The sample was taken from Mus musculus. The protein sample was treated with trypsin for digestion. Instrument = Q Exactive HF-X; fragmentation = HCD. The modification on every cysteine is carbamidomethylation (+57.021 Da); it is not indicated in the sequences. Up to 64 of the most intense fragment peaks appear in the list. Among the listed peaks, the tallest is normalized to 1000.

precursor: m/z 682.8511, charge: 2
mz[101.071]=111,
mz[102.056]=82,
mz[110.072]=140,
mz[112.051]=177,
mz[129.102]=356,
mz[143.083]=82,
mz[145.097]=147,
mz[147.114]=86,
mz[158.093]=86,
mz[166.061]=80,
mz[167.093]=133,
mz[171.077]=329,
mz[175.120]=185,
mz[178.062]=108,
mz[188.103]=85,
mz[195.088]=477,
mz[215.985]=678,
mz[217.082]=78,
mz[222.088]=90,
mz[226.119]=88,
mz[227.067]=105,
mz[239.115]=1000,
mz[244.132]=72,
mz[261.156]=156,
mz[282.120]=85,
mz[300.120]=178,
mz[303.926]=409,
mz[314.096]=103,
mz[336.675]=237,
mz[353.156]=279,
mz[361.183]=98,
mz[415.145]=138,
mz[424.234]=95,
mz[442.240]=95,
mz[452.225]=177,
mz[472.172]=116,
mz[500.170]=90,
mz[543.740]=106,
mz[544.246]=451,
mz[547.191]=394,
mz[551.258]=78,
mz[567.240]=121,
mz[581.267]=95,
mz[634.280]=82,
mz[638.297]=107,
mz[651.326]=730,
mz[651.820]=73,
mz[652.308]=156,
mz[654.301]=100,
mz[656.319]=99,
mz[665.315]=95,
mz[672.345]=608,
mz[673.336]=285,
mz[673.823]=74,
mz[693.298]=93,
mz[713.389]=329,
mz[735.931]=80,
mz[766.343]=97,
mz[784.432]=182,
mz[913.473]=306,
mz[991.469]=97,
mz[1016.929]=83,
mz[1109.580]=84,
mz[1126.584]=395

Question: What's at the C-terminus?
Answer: K = lysine.

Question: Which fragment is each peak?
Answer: 147.114 = y1 | 261.156 = y2 | 713.389 = y6 | 784.432 = y7 | 913.473 = y8 | 1126.584 = y10 | 239.115 = b2 | 353.156 = b3 | 452.225 = b4 | 581.267 = b5 | 652.308 = b6 | 129.102 = y1-18 | 244.132 = y2-17 | 424.234 = a4 | 101.071 = immonium Q | 102.056 = immonium E | 110.072 = immonium H

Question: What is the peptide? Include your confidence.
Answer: THNVEAPNLQNK
Reliability: 0.99

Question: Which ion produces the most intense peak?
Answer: m/z 239.115 represents b2, namely the first 2 residues (TH), charge 1+.

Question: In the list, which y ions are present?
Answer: y1, y2, y6, y7, y8 and y10.

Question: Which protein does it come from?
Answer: Chloride channel accessory 3B (Clca3b, E9PUL3), residues 254 to 265.

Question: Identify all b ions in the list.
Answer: b2, b3, b4, b5 and b6.